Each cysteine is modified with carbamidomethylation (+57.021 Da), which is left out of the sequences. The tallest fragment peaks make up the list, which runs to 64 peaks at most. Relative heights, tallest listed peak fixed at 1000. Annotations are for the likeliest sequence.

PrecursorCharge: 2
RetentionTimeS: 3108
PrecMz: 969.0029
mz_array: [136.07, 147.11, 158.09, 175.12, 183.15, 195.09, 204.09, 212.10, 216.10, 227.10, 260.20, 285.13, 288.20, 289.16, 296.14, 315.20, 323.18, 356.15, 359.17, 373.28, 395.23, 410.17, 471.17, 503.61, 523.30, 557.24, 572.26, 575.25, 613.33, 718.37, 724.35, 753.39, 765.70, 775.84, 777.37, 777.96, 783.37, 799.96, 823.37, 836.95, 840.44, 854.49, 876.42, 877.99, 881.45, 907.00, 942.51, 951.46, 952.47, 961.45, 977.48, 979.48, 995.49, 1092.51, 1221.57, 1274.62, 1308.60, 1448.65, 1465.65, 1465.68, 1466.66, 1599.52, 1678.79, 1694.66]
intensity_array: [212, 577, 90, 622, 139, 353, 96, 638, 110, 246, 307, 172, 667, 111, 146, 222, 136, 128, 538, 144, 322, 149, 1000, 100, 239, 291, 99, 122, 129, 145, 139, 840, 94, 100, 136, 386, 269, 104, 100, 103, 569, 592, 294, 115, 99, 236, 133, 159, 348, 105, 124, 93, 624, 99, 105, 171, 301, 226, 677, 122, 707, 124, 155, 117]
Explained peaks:
- 147.11: y1 +K
- 260.20: y2 +L
- 373.28: y3 +L
- 942.51: y8
- 323.18: b3 +KGH
- 523.30: b5 +TV
- 881.45: b8 +TQE
- 995.49: b9 +N
- 1221.57: b11 +PE
- 1465.65: b13 +ED
- 977.48: b9-H2O
- 1448.65: b13-NH3
- 296.14: GHT internal
- 356.15: PEE internal
- 471.17: PEED internal
- 1466.66: b13 M+1
Proposed sequence: KGHTVTQENPEEDVLLK
ID confidence: 99%
Precursor error: +0.6 ppm
Matched intensity: 32%
Backbone bonds with an ion: 9 of 16
Protein: 40S ribosomal protein S8 (A0A5K4FBY9)
Residues: 73-89
Neutral mass: 1935.991 Da
Residues the ladder does not order: K1-H3, T4-V5, T6-E8, P10-E11, E12-D13

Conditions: In terms of species, the sample is from Schistosoma mansoni. Experimental condition: material: male posterior third (back end); time: adult, 45 days after mouse infection; sex: male. The protein sample was treated with trypsin for digestion.